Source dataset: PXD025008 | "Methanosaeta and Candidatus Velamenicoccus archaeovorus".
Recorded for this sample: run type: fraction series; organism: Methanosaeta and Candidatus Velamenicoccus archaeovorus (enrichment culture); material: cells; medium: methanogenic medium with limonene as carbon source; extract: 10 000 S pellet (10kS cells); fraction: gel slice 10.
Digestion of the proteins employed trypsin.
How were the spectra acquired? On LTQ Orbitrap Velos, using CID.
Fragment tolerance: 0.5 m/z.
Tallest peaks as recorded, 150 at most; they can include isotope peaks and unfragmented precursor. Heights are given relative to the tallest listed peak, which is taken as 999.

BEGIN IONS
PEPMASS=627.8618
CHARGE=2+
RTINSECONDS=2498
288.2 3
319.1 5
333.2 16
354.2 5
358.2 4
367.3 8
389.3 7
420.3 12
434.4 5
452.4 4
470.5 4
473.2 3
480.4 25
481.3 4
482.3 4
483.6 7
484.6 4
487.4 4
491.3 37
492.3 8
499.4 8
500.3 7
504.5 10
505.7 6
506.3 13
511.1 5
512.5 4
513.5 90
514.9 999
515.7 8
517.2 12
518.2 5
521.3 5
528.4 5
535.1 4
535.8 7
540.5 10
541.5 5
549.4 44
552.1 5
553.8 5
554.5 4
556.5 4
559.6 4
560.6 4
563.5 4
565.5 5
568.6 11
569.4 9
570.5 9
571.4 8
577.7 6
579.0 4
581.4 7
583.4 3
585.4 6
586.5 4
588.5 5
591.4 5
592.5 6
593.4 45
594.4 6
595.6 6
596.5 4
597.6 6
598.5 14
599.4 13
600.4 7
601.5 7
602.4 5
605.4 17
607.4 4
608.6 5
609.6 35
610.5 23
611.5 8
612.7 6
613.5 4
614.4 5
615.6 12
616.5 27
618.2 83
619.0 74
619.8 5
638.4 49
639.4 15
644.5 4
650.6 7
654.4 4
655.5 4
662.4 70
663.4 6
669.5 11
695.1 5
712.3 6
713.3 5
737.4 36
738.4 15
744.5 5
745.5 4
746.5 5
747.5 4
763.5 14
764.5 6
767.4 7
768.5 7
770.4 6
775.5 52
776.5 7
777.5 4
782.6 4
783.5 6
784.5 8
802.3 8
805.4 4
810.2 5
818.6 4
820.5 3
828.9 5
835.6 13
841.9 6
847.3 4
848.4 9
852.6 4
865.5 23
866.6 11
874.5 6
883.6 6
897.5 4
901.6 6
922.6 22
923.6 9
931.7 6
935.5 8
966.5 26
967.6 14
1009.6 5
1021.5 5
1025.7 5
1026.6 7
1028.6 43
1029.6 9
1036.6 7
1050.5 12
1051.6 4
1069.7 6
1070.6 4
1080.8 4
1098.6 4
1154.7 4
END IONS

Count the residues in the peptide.
Residues: 13.

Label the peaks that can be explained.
[(491.3, "y5"), (662.4, "y7"), (775.5, "y8"), (1028.6, "y11"), (514.9, "y11 2+"), (480.4, "b5"), (593.4, "b6"), (922.6, "b10"), (619.0, "p-H2O 2+"), (481.3, "b5 iso1"), (492.3, "y5 iso1"), (594.4, "b6 iso1"), (663.4, "y7 iso1"), (776.5, "y8 iso1"), (923.6, "b10 iso1"), (1029.6, "y11 iso1")]

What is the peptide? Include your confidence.
LLPGVLGNASSAR
Probability: 99%

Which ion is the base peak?
The identity of the m/z 514.9 peak is y11 2+: the last 11 residues (PGVLGNASSAR), charge 2+.

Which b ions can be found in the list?
b5, b6 and b10.

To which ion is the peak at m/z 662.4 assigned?
Ion: y7. m/z: 662.4. Corresponds to the last 7 residues (GNASSAR), charge 1+.

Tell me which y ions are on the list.
y5, y7, y8 and y11.